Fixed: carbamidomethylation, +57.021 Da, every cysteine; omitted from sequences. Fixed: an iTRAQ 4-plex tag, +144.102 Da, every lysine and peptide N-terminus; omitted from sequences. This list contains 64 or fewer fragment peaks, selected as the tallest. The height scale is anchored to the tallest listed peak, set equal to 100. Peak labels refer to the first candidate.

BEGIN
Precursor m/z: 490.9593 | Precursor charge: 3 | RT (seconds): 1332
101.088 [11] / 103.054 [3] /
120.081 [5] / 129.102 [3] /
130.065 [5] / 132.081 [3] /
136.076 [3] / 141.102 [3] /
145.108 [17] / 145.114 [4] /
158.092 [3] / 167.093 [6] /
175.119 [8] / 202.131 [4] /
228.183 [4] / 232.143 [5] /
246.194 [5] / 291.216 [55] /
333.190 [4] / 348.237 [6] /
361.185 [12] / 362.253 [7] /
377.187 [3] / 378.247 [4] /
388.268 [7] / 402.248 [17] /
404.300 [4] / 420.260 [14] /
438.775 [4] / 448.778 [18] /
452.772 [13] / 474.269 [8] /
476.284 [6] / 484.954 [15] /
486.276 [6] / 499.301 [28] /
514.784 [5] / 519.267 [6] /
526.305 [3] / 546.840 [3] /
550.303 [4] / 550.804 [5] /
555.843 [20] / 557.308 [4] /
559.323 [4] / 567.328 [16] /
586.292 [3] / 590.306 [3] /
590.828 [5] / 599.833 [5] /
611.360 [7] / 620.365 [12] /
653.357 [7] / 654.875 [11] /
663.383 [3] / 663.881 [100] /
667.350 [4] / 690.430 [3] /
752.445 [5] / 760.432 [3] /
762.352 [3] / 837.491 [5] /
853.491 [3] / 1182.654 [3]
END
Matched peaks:
| m/z | ion |
|---|---|
| 291.216 | y1 |
| 420.260 | y2 |
| 567.328 | y3 |
| 448.778 | y5^2 |
| 499.301 | y6^2 |
| 555.843 | y7^2 |
| 620.365 | y8^2 |
| 232.143 | b1 |
| 361.185 | b2 |
| 474.269 | b3 |
| 452.772 | b6^2 |
| 526.305 | b7^2 |
| 590.828 | b8^2 |
| 402.248 | y2-H2O |
| 550.303 | y3-NH3 |
| 546.840 | y7-H2O^2 |
| 611.360 | y8-H2O^2 |
| 557.308 | b4-H2O |
| 333.190 | a2 |
| 484.954 | prec-H2O^3 |
| 120.081 | F immonium |
| 145.108 | cleaved tag |
Suggested sequence: SELTGKFEK
Reliability: 99%
Chemical formula: C58[13C]9H111N14[15N]3O19; Monoisotopic mass: 1469.8455 Da; Error: +7.2 ppm; Cleavages seen: 7 of 8; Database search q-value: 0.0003; Neutral mass: 1469.856 Da; Order not fixed by the main ion series: G5-K6

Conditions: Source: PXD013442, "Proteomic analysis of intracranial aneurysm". The origin of the sample is Homo sapiens. Recorded for this sample: material: brain vessel tissue; groups in itraq mix: control and three intracranial aneurysm subgroups (pooled). Enzyme used for proteolysis: trypsin. Instrument and fragmentation method: LTQ Orbitrap, HCD.